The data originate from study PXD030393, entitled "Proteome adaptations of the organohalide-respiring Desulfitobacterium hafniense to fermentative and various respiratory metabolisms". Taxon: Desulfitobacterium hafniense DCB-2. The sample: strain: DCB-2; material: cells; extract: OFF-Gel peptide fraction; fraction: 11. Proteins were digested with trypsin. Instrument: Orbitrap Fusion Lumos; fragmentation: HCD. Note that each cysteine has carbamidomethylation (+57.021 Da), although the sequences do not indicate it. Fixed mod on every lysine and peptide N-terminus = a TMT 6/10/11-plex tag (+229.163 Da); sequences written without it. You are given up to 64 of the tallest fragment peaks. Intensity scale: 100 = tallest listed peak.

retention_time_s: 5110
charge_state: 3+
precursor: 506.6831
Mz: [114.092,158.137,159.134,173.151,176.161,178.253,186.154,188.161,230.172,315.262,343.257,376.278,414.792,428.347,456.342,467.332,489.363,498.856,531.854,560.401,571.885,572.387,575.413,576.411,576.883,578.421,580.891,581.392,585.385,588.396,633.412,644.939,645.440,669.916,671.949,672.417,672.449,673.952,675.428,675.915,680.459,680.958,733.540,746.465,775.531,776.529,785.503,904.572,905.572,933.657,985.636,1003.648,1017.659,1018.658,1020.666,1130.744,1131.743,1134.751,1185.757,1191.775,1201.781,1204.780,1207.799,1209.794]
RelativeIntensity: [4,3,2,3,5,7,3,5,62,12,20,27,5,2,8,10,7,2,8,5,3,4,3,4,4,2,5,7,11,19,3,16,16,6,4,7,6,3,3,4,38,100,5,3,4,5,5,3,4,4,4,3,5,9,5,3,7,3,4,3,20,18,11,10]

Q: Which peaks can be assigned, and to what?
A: cleaved tag 230.17, a(1) 315.26, b(1) 343.26, y(1) 376.28, a(2) 428.35, b(2) 456.34, y(4)^2 467.33, y(5)^2 531.85, b(6)^2 571.89, b(6)^2 13C 572.39, b(3) 585.39, y(6)^2 588.40, b(4) 672.42, y(2) 733.54, b(5) 785.50, y(4) 933.66

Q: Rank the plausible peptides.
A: LLESIKK 99%